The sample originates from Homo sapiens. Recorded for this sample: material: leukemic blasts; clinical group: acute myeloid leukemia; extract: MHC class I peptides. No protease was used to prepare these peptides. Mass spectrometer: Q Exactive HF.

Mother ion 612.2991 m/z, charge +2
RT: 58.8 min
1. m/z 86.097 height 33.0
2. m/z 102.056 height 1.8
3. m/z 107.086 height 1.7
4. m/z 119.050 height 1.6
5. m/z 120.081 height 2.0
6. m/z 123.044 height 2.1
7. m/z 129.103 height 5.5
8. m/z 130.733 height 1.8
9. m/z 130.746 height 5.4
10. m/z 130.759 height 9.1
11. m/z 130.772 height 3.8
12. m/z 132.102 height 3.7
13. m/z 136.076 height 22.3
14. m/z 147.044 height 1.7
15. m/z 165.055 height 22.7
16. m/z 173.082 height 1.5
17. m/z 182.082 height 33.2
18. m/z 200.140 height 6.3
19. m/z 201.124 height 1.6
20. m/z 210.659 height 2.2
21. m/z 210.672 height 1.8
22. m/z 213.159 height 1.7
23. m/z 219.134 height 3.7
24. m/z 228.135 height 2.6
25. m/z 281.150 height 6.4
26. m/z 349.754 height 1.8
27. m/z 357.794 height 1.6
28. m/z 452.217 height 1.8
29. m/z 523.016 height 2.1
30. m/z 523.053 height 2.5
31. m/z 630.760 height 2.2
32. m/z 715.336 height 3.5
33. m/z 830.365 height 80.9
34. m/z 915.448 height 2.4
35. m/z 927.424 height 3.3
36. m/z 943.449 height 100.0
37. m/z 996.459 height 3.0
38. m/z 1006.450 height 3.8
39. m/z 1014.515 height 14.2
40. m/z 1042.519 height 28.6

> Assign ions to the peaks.
m/z 86.097: Imm-L/I
m/z 136.076: Imm-Y
m/z 182.082: y1
m/z 200.140: a2
m/z 213.159: int. LV
m/z 228.135: b2
m/z 281.150: y2
m/z 715.336: b6
m/z 830.365: b7
m/z 915.448: a8
m/z 943.449: b8
m/z 996.459: y8
m/z 1014.515: a9
m/z 1042.519: b9

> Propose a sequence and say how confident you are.
NLDRTDDLVY - 99%

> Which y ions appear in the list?
y1, y2 and y8.

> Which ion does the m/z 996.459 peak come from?
The peak at m/z 996.459 is assigned to y8, which represents the last 8 residues (DRTDDLVY), charge 1+.